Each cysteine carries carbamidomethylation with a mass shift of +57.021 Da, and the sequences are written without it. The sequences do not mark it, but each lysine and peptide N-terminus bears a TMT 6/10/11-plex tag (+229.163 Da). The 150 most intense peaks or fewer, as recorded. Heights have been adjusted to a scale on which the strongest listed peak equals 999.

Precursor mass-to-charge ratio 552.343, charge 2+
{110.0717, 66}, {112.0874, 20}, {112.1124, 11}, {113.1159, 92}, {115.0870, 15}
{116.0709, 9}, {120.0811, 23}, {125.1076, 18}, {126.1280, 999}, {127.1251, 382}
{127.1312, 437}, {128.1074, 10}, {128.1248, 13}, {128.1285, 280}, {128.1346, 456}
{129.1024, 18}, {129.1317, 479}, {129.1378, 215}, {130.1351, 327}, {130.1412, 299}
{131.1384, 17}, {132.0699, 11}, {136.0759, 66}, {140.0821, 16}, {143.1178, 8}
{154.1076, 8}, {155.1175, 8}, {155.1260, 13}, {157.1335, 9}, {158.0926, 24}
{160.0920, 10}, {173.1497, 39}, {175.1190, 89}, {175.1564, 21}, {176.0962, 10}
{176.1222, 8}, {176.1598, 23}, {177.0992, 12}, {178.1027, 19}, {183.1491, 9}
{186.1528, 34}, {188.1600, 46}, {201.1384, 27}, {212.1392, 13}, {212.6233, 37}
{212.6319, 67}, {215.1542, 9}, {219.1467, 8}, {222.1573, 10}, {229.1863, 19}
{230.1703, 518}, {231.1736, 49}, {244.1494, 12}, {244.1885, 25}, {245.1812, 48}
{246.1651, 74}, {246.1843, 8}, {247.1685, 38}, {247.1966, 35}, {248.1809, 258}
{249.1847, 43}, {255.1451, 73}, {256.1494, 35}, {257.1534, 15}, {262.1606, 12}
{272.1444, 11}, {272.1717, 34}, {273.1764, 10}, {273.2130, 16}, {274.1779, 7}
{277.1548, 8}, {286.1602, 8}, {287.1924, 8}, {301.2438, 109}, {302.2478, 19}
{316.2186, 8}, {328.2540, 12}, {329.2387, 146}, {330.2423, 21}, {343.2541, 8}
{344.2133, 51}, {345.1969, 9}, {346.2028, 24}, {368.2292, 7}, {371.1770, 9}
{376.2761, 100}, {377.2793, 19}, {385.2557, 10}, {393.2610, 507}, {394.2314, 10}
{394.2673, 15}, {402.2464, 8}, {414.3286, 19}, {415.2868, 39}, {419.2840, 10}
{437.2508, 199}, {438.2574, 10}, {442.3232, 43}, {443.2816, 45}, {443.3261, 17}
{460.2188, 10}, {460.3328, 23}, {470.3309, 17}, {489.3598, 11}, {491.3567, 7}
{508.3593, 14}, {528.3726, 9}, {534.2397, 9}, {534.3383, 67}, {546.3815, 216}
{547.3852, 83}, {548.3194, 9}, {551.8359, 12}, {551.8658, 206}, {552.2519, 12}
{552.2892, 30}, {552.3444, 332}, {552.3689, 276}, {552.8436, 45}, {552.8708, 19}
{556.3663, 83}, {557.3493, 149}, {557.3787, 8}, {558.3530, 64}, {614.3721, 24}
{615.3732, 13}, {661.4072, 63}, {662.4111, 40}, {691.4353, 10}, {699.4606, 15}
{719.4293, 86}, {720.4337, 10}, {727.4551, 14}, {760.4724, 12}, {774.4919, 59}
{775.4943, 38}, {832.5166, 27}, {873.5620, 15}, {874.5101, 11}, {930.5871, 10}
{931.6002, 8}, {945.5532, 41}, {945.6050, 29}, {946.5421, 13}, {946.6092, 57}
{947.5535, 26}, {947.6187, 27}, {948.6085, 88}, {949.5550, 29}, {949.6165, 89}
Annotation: 126.13: tag reporter; 230.17: whole tag; 129.13: tag reporter; 128.13: tag reporter; 127.13: tag reporter; 127.13: tag reporter; 552.34: precursor++; 130.14: tag reporter; 130.14: tag reporter; 128.13: tag reporter; 129.14: tag reporter; 175.12: y1; 719.43: b4; 556.37: b3; 255.15: y2-NH3; 136.08: imm(Y); 661.41: y5; 344.21: b1; 231.17: whole tag M+1; 443.28: b2; 552.84: precursor++ M+1; 662.41: y5 M+1; 415.29: a2; 272.17: y2; 832.52: b5; 158.09: y1-NH3; 112.09: imm(R-NH3); 131.14: tag reporter; 128.12: tag reporter; 760.47: y6; 691.44: a4; 720.43: b4 M+1; 385.26: y3; 273.18: y2 M+1; 548.32: y4; 528.37: a3; 316.22: a1; 176.12: y1 M+1; 368.23: y3-NH3
Plausible peptides:
1) NVLYLPR [almost certain]
Elemental formula: C49[13C]4H87N12[15N]O12 | Bond coverage: 6 of 6 | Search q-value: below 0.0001 | Source protein: DUF3291 domain-containing protein (Synpcc7942_2103, Q31LD6) | Location: 13-19 | Precursor neutral mass: 1102.671 Da | Order not fixed by the main ion series: none

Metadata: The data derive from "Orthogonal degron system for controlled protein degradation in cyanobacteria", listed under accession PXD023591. The biological source of the sample is Synechococcus elongatus PCC 7942 = FACHB-805. The sample: strain: PCC 7942; method: TMT labelling, nanoLC-MS/MS Q Exactive HF-X, HCD DDA; mixed conditions: uninduced, 2 h induced, 4 h induced degron system (3 replicates each). Proteins were proteolysed with trypsin.